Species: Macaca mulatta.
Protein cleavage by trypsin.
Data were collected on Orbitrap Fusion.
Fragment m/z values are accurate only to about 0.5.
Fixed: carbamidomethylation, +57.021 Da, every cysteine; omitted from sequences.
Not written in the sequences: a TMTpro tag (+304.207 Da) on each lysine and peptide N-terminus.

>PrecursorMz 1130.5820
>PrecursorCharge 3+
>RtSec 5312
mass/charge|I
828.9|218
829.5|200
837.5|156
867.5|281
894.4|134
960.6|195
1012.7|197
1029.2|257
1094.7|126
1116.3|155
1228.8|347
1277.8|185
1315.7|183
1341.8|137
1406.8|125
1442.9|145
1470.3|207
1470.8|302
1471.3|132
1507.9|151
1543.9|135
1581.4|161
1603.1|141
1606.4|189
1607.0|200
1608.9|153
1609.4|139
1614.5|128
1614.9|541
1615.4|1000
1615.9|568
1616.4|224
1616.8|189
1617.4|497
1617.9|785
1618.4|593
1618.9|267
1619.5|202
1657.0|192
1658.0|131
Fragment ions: 828.9 b12 2+, 837.5 b5, 894.4 b13 2+, 960.6 y11 2+, 1012.7 y3, 1029.2 y12 2+, 1116.3 b17-H2O 2+, 1228.8 y5, 1315.7 b9-H2O, 1341.8 y17 2+ or y6, 1442.9 y7, 1470.3 b20 2+, 1470.8 b10, 1507.9 y20 2+, 1603.1 y8, 1657.0 b12, 1658.0 b12 13C
ID: AFNAETFTFHADMCTLSEKEK
ID confidence: 0.99
Molecular formula: C132[13C]21H236N30[15N]6O45S2 | Observed mass: 3388.724 Da | Order taken from the database: F2-E5, T6-F9, A11-D12, T15-L16, S17-E18, K19-E20